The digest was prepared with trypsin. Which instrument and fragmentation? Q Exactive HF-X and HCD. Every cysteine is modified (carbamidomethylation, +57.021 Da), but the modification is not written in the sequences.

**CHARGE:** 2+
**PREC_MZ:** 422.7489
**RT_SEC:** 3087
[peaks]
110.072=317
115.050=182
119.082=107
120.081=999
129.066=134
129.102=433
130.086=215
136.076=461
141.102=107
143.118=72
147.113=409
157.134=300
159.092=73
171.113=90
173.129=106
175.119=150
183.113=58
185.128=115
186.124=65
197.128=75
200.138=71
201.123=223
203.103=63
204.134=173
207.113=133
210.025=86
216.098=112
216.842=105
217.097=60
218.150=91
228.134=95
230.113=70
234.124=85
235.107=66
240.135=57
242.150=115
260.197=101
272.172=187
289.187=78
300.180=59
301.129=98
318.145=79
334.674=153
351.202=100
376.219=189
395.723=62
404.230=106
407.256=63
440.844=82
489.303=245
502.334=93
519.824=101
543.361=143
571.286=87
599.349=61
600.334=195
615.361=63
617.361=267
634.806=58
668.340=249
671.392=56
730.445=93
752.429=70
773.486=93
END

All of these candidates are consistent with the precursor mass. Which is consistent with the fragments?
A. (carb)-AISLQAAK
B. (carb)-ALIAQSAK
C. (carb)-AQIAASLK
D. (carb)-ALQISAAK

(carb)-ALQISAAK, listed as D. Ion matches (b and y): 7 for A, 6 for B, 5 for C and 9 for D.

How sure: 90%
Peak assignments: 115.05 b1 | 129.10 y1-H2O | 130.09 y1-NH3 | 147.11 y1 | 200.14 a2 | 201.12 y2-NH3 | 218.15 y2 | 228.13 b2 | 230.11 int(SAA) | 289.19 y3 | 300.18 y6-H2O^2 | 376.22 y4 | 489.30 y5 | 599.35 y6-H2O | 600.33 y6-NH3 | 617.36 y6 | 730.45 y7